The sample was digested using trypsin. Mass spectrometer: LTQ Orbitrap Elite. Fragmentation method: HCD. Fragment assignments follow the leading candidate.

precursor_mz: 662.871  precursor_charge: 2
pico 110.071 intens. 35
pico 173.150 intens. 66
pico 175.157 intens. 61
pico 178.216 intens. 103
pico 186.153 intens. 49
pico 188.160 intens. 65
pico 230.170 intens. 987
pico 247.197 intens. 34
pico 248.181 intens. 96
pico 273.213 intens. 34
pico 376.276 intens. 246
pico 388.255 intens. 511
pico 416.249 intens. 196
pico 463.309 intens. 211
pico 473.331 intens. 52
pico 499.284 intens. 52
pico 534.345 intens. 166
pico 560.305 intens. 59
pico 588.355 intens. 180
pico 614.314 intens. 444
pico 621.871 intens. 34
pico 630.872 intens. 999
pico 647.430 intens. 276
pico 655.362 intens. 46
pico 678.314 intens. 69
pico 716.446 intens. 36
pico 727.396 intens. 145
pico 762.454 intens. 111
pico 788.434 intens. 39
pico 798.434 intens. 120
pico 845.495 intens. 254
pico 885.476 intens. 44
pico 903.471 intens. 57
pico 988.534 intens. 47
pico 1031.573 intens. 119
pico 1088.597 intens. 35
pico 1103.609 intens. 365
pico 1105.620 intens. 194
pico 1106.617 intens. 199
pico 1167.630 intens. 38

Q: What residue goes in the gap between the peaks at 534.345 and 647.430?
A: A difference of 113.085 is observed; it matches leucine or isoleucine (L/I), residue mass 113.084.

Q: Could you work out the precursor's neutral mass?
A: It comes to 1323.727 Da, via (m/z − 1.00728) × 2.

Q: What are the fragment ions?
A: 376.276 y1 | 463.309 y2 | 534.345 y3 | 647.430 y4 | 762.454 y5 | 416.249 b1 | 678.314 b3 | 845.495 y6-CH4SO | 499.284 b2-CH4SO | 614.314 b3-CH4SO | 727.396 b4-CH4SO | 798.434 b5-CH4SO | 388.255 a1 | 630.872 prec-CH4SO 2+ | 230.170 whole tag

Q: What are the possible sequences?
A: [TMT6plex]-WM[Oxidation]DLASK[TMT6plex], 99%

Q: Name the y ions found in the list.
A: y1, y2, y3, y4 and y5.

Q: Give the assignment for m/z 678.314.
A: That's b3 at m/z 678.314, in other words the first 3 residues (WMD), charge 1+.

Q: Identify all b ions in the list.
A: b1 and b3.

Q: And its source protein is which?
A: Myosin-binding protein C, slow-type (Mybpc1, A0A571BEN1), residues 86 to 92.